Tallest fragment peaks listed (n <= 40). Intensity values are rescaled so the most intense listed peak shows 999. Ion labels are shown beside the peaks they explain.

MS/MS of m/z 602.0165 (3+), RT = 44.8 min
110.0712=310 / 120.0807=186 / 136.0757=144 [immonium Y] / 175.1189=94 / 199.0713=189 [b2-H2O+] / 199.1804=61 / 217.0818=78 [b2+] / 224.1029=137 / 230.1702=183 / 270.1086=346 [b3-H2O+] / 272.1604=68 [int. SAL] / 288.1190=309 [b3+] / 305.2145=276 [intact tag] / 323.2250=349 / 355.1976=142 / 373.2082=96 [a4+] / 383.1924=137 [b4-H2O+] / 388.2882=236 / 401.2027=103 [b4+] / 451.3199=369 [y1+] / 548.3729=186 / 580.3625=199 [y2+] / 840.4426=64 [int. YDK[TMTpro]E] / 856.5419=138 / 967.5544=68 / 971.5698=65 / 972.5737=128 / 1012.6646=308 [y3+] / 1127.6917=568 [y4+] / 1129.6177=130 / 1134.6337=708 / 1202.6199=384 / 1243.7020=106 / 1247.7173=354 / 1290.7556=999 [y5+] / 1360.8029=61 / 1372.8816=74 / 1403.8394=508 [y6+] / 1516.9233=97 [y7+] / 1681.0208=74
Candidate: ESALLYDK[TMTpro]EK[TMTpro], confident, 99%
Elemental formula: C69[13C]14H136N14[15N]4O25
Calculated mass: 1803.0275 Da
Mass error: +0.1 ppm
Share of listed intensity explained: 54%
Protein's organism: Rattus norvegicus

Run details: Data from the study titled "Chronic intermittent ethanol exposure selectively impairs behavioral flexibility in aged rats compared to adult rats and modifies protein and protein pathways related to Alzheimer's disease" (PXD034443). Sample organism: Rattus norvegicus. Proteolysis was carried out with trypsin. Instrument = Q Exactive HF.